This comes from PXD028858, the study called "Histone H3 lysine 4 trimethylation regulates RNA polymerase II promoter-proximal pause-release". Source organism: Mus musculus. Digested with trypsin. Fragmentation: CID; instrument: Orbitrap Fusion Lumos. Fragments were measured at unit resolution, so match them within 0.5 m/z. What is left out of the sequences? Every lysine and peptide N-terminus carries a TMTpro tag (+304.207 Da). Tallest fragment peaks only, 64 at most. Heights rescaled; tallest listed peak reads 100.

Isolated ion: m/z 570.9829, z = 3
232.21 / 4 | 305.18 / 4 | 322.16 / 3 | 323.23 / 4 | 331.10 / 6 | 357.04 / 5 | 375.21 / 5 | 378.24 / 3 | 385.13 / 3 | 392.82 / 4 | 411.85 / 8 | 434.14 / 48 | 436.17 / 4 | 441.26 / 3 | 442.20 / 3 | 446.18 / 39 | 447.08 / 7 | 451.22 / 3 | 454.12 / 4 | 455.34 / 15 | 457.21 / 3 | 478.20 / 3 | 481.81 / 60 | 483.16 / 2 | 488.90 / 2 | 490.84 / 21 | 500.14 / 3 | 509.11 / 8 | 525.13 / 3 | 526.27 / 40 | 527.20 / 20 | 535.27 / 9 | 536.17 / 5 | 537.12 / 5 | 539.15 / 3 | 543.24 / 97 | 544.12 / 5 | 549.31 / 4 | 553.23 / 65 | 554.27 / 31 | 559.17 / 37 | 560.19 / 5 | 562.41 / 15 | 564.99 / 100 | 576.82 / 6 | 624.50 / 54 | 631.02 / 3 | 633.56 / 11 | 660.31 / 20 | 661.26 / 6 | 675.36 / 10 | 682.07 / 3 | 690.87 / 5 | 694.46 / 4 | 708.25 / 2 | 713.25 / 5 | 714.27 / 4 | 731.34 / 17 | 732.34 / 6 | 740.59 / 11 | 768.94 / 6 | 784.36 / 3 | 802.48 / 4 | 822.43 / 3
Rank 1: LAADFSAATLDVGR
Probability correct: 99%
Competing matches: n/a
Molecular formula: C69[13C]7H124N18[15N]2O24; Monoisotopic mass: 1709.9273 Da; Intensity explained: 51%; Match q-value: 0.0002; Protein: LINE-1 type transposase domain-containing protein 1 (L1td1, Q587J6); Residues: 205-218; Observed mass: 1709.927 Da
Assignments:
232.21 / 4 "?" | 305.18 / 4 "?" | 322.16 / 3 "?" | 323.23 / 4 "?" | 331.10 / 6 "?" | 357.04 / 5 "?" | 375.21 / 5 "?" | 378.24 / 3 "?" | 385.13 / 3 "?" | 392.82 / 4 "?" | 411.85 / 8 "?" | 434.14 / 48 "?" | 436.17 / 4 "?" | 441.26 / 3 "?" | 442.20 / 3 "?" | 446.18 / 39 "y(4)" | 447.08 / 7 "y(4) 13C" | 451.22 / 3 "?" | 454.12 / 4 "?" | 455.34 / 15 "b(6) 2+" | 457.21 / 3 "?" | 478.20 / 3 "?" | 481.81 / 60 "b(7)-H2O 2+" | 483.16 / 2 "?" | 488.90 / 2 "?" | 490.84 / 21 "b(7) 2+" | 500.14 / 3 "?" | 509.11 / 8 "?" | 525.13 / 3 "?" | 526.27 / 40 "b(8) 2+" | 527.20 / 20 "?" | 535.27 / 9 "?" | 536.17 / 5 "?" | 537.12 / 5 "?" | 539.15 / 3 "?" | 543.24 / 97 "?" | 544.12 / 5 "?" | 549.31 / 4 "?" | 553.23 / 65 "?" | 554.27 / 31 "?" | 559.17 / 37 "y(5)" | 560.19 / 5 "?" | 562.41 / 15 "?" | 564.99 / 100 "precursor-H2O 3+" | 576.82 / 6 "?" | 624.50 / 54 "b(10)-H2O 2+" | 631.02 / 3 "?" | 633.56 / 11 "b(10) 2+" | 660.31 / 20 "y(6)" | 661.26 / 6 "y(6) 13C" | 675.36 / 10 "b(4)" | 682.07 / 3 "?" | 690.87 / 5 "?" | 694.46 / 4 "?" | 708.25 / 2 "?" | 713.25 / 5 "?" | 714.27 / 4 "?" | 731.34 / 17 "y(7)" | 732.34 / 6 "y(7) 13C" | 740.59 / 11 "b(12) 2+" | 768.94 / 6 "?" | 784.36 / 3 "?" | 802.48 / 4 "y(8)" | 822.43 / 3 "b(5)"